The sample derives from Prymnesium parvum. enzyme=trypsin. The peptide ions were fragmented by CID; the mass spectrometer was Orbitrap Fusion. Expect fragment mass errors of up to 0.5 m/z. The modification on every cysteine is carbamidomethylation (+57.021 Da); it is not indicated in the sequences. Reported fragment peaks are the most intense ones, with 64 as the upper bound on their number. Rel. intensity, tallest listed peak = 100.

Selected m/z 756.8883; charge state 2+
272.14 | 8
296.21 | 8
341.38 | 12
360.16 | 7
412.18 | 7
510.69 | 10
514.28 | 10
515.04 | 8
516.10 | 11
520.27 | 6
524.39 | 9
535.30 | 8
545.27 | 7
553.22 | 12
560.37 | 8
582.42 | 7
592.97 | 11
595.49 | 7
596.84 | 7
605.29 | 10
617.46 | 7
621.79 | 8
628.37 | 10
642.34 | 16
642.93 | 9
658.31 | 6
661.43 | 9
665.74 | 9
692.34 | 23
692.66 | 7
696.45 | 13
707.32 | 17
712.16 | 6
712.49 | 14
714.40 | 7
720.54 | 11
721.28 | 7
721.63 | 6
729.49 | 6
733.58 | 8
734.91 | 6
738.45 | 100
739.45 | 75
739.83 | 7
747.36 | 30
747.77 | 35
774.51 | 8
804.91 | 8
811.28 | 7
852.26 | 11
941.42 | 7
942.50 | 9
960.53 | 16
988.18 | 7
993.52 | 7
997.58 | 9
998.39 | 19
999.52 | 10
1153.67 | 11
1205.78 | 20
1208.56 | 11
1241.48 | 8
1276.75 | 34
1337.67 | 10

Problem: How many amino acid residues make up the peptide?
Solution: 15 residues long.

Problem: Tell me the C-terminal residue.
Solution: Arginine, R.

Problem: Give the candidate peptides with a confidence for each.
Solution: VHASSASVLTAEGQR
Estimated confidence: 99%
Other candidates: -

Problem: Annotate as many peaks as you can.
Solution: 360.16 = y(3) | 535.30 = b(6)-H2O | 553.22 = b(6) | 560.37 = y(5) | 661.43 = y(6) | 721.28 = b(8)-H2O | 747.77 = precursor-H2O++ | 774.51 = y(7) | 942.50 = y(9)-H2O | 960.53 = y(9) | 1153.67 = b(12) | 1205.78 = y(12) | 1276.75 = y(13)

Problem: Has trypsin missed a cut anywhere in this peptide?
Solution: Missed sites: 0.

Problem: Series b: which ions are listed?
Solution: b6 and b12.

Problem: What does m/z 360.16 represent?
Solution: m/z 360.16, ion y(3), the last 3 residues (GQR), charge 1+.